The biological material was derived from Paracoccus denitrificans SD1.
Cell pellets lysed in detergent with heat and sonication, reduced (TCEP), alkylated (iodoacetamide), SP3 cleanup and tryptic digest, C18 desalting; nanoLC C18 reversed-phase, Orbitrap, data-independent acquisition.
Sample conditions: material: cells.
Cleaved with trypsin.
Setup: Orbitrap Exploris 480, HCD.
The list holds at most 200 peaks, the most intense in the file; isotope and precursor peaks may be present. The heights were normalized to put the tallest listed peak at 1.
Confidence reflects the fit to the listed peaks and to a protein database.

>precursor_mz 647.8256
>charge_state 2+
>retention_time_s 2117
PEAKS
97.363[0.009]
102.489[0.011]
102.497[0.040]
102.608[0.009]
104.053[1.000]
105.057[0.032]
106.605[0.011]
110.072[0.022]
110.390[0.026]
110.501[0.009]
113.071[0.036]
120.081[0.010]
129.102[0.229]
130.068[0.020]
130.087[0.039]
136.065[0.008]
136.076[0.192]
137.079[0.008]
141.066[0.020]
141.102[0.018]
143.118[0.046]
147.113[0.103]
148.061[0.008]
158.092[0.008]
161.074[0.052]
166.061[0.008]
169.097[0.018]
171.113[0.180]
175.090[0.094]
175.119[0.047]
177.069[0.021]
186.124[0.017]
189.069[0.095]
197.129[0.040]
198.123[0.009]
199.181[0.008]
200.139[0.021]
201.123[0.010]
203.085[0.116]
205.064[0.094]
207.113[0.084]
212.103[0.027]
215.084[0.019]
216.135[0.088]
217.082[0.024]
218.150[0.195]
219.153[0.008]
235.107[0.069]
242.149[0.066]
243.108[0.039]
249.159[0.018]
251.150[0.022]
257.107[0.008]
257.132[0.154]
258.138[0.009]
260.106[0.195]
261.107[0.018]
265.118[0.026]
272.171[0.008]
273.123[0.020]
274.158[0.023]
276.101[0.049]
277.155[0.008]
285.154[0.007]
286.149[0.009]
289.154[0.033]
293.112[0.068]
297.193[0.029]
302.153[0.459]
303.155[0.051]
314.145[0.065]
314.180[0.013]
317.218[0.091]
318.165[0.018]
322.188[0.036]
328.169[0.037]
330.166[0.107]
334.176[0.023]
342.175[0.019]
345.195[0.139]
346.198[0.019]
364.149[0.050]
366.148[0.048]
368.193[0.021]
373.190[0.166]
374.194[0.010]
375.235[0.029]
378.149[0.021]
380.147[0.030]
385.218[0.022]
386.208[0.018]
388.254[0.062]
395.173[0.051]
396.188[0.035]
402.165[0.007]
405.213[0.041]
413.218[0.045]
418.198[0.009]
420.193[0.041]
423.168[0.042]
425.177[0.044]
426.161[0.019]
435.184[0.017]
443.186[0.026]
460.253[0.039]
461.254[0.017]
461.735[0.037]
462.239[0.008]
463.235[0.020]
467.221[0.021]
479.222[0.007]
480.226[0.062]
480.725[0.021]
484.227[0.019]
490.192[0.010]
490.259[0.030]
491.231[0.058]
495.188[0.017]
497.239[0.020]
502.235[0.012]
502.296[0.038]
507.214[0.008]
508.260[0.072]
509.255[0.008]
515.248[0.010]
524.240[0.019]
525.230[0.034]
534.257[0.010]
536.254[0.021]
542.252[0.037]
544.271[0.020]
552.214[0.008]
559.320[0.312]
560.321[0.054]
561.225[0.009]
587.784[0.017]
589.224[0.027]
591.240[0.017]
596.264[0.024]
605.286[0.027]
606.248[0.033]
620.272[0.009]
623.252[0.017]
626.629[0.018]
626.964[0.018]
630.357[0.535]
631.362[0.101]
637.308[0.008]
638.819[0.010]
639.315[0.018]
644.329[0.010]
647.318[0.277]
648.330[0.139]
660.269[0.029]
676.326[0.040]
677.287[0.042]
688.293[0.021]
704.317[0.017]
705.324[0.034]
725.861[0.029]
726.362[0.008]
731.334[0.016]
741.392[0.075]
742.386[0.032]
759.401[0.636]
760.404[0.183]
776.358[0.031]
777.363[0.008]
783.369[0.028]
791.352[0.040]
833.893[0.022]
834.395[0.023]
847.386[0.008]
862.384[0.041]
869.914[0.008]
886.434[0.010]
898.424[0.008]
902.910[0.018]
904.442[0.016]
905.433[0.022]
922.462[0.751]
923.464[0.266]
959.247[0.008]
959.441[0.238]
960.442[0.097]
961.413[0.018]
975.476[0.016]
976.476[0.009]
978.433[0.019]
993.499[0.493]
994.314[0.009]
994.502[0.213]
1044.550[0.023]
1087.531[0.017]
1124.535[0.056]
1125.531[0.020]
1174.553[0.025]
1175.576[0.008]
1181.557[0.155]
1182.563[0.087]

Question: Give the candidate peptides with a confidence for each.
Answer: LGMAYEAGNAVAK (99%)

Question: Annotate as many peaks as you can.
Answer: 104.053 imm. M; 105.057 imm. M+i; 129.102 y1-H2O; 130.087 y1-NH3; 136.076 imm. Y; 137.079 imm. Y+i; 143.118 a2; 147.113 y1; 161.074 GM-CO internal; 171.113 b2; 175.090 MA-CO internal; 189.069 GM internal; 200.139 y2-H2O; 201.123 y2-NH3; 203.085 MA internal; 207.113 AY-CO internal; 218.150 y2; 219.153 y2+i; 235.107 AY internal; 242.149 AVA internal; 243.108 AGN internal; 260.106 GMA internal; 261.107 GMA internal+i; 265.118 YE-CO internal; 274.158 a3; 285.154 NAV internal; 293.112 YE internal; 302.153 b3; 303.155 b3+i; 314.145 AGNA internal; 317.218 y3; 342.175 GNAV internal; 345.195 a4; 346.198 a4+i; 364.149 AYE internal; 366.148 MAY internal; 373.190 b4; 374.194 b4+i; 388.254 y4; 423.168 GMAY internal; 461.735 y9^2; 462.239 y9^2+i; 495.188 MAYE internal; 502.296 y5; 508.260 a5; 536.254 b5; 559.320 y6; 560.321 y6+i; 630.357 y7; 631.362 y7+i; 638.819 p-H2O^2; 639.315 p-NH3^2; 741.392 y8-H2O; 759.401 y8; 760.404 y8+i; 905.433 y9-NH3; 922.462 y9; 923.464 y9+i; 961.413 b10-NH3; 978.433 b10; 993.499 y10; 994.502 y10+i; 1124.535 y11; 1125.531 y11+i; 1181.557 y12; 1182.563 y12+i

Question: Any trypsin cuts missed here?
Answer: There are none.